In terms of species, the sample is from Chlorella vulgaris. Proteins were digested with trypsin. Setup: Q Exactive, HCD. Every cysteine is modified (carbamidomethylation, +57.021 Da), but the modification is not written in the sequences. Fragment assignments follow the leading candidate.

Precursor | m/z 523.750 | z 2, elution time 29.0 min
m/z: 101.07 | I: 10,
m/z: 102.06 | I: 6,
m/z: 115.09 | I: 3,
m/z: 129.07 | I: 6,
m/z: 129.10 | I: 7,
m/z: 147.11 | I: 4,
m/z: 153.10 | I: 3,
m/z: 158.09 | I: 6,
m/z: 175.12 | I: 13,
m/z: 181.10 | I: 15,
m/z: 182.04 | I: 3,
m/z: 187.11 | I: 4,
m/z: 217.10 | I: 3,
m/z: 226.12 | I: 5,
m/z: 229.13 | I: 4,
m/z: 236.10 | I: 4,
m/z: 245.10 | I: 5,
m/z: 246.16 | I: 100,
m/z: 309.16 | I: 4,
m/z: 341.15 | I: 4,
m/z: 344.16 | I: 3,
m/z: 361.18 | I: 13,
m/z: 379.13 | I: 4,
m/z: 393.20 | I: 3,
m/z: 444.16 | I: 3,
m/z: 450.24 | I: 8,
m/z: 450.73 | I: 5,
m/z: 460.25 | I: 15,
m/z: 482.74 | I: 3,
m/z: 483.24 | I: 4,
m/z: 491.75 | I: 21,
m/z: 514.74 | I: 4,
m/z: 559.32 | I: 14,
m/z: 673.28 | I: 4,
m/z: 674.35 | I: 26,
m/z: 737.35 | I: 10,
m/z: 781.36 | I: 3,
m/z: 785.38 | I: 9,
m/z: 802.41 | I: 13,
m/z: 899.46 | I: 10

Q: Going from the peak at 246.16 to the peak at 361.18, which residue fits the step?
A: Difference 115.02, in line with aspartate (D) (residue mass 115.03).

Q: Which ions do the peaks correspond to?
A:
175.12: y1 +R
246.16: y2 +A
361.18: y3 +D
460.25: y4 +V
559.32: y5 +V
674.35: y6 +D
802.41: y7 +Q
899.46: y8 +P
245.10: b2 +M[Oxidation]P
158.09: y1-NH3
229.13: y2-NH3
344.16: y3-NH3
785.38: y7-NH3
181.10: b2-CH4SO
309.16: b3-CH4SO
737.35: b7-CH4SO
217.10: a2
491.75: p-CH4SO²⁺
514.74: p-H2O²⁺
226.12: internal PQ
341.15: internal PQD
101.07: imm Q

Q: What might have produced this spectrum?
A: M[Oxidation]PQDVVDAR
Confidence: 99%

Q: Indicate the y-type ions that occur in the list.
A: y1, y2, y3, y4, y5, y6, y7 and y8.

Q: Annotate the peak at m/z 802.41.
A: You are looking at y7 at m/z 802.41, which corresponds to the last 7 residues (QDVVDAR), charge 1+.

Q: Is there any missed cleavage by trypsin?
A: No missed sites.